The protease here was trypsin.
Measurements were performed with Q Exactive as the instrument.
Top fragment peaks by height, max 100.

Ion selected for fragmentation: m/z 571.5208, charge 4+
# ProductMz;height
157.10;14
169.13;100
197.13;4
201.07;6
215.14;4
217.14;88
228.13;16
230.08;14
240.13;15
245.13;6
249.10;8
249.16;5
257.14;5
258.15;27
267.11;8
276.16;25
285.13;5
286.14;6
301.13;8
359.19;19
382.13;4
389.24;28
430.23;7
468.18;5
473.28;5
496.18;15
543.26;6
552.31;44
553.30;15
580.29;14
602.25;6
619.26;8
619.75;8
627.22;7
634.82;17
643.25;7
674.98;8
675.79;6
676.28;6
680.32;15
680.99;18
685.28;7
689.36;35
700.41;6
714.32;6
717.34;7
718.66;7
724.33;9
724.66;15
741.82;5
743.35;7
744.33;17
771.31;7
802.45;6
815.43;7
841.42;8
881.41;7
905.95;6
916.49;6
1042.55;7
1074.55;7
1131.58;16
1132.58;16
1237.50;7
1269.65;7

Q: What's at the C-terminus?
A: K, that is, lysine.

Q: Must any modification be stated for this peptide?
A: No.

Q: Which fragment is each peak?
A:
ion	m/z
y2 +EK	276.16
y3 +L	389.24
y4 +Y	552.31
y5 +H	689.36
y6 +I	802.45
y7 +N	916.49
y9 +GT	1074.55
y10 +G	1131.58
y11++ +H	634.82
y17+++	680.32
b2 +IM	245.13
y2-H2O	258.15
b12-NH3++	675.79
a2	217.14
int. DEH	382.13
int. NDEH	496.18
int. HYLE	543.26
y10 isotope	1132.58

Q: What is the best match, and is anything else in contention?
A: IMNDEHFQHGGTNIHYLEK
ID confidence: high, 99%
Could also be: none close

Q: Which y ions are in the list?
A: y2, y3, y4, y5, y6, y7, y9, y10, y11 and y17.